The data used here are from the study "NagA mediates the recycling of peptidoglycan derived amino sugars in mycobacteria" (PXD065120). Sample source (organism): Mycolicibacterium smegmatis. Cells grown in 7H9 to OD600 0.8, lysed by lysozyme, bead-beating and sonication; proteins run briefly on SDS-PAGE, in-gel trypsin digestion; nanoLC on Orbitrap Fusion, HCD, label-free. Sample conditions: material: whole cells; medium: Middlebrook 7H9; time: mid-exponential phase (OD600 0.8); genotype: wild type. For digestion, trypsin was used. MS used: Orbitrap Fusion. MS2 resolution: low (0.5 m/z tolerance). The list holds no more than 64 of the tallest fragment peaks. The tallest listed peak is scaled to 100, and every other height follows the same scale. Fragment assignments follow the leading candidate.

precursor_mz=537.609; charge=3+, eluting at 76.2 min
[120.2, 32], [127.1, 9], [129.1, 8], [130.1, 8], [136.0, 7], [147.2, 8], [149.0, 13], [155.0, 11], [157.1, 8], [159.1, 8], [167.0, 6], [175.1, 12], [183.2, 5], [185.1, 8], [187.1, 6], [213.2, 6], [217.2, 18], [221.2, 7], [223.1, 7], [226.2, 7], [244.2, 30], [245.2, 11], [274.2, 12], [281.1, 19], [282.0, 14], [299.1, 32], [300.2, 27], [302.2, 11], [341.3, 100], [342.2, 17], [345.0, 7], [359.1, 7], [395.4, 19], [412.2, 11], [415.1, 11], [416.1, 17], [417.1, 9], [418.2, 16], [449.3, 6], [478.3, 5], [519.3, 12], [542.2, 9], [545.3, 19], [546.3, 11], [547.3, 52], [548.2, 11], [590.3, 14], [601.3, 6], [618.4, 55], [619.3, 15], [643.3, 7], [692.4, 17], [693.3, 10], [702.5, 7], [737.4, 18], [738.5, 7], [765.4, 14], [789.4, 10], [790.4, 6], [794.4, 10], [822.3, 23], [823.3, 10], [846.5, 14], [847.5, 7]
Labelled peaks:
y1: 147.2
y2: 244.2
y3: 341.3
y5: 545.3
y6: 692.4
y7: 789.4
y7(2+): 395.4
y8: 846.5
b3: 418.2
b4: 547.3
b4(2+): 274.2
b5: 618.4
b6: 765.4
b7: 822.3
b7(2+): 412.2
y2-18: 226.2
b5-17: 601.3
a4: 519.3
a5: 590.3
a6: 737.4
a1 or y1-18: 129.1
immonium F: 120.2
b4+i: 548.2
b5+i: 619.3
y6+i: 693.3
y7+i: 790.4
b7+i: 823.3
y8+i: 847.5
Top hit: RFNEAFGPFGFPPK
Match probability: 99%
PTMs: none | Calculated mass: 1609.8041 Da | Share of listed intensity explained: 59% | Protein: Long-chain-fatty-acid--AMP ligase FadD32 (fadD32, A0R618) | Stretches of unproven order: R1-N3, G10-F11